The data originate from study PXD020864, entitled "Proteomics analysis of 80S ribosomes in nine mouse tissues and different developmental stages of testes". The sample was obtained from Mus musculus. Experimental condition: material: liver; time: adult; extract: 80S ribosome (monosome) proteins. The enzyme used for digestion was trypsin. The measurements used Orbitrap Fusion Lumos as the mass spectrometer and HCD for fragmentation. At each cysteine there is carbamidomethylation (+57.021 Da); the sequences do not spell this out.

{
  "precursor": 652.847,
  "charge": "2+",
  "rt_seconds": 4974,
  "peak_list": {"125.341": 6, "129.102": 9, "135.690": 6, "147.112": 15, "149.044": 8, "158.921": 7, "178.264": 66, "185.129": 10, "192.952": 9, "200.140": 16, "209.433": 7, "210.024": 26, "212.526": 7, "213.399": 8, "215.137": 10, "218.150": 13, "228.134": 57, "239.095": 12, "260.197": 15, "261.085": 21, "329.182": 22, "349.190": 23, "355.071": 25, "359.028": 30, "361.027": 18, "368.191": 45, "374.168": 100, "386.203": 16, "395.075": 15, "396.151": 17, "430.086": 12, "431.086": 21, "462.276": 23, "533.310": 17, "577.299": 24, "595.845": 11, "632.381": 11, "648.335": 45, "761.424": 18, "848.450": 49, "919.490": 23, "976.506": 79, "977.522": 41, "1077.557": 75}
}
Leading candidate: [Carbamyl]-AITGASLADIMAK, probability 85%
Elemental formula: C55H97N15O19S | Calculated monoisotopic mass: 1303.6806 Da | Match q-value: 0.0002 | Neutral mass: 1303.679 Da | Residues whose order the peaks leave open: A1-I2
Annotated peaks:
* 147.11 = y(1) +K
* 218.15 = y(2) +A
* 349.19 = y(3) +M
* 462.28 = y(4) +I
* 577.30 = y(5) +D
* 648.34 = y(6) +A
* 761.42 = y(7) +L
* 848.45 = y(8) +S
* 919.49 = y(9) +A
* 976.51 = y(10) +G
* 1077.56 = y(11) +T
* 228.13 = b(2) +[Carbamyl]-AI
* 329.18 = b(3) +T
* 386.20 = b(4) +G
* 129.10 = y(1)-H2O
* 368.19 = b(4)-H2O
* 200.14 = a(2)
* 185.13 = int LA
* 215.14 = int IT